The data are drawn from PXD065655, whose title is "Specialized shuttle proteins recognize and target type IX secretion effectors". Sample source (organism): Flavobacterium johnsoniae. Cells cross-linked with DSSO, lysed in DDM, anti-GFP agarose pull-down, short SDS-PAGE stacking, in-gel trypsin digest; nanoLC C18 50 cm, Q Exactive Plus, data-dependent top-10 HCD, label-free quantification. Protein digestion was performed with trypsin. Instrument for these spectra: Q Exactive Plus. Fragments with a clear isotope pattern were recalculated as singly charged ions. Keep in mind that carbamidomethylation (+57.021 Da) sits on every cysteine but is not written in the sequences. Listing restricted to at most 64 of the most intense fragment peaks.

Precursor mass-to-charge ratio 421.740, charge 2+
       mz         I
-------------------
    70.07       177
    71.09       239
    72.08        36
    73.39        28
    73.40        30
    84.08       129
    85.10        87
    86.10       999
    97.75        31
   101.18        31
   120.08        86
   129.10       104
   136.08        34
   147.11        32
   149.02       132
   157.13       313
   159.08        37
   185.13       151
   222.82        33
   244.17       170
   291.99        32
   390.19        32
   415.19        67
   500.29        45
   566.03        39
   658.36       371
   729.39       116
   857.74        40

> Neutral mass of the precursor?
The value is 841.465 Da, the product of (m/z − 1.00728) and 2.

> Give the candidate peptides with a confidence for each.
  IASAANAPK [high, 99%]

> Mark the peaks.
70.07 imm. P
84.08 imm. K-NH3
86.10 imm. L/I
129.10 y1-H2O
147.11 y1
157.13 a2
159.08 int(AS)
185.13 b2
244.17 y2
500.29 y5
658.36 y7
729.39 y8

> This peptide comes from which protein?
9-O-acetylesterase (BKM63_20500, A0A1J7CFL0), residues 256 to 264 (not unique: other genes encoding it, 1).

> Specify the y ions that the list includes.
y1, y2, y5, y7 and y8.

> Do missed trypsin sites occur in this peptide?
No missed sites.

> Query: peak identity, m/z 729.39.
m/z 729.39 corresponds to y8, i.e. the last 8 residues (ASAANAPK), charge 1+.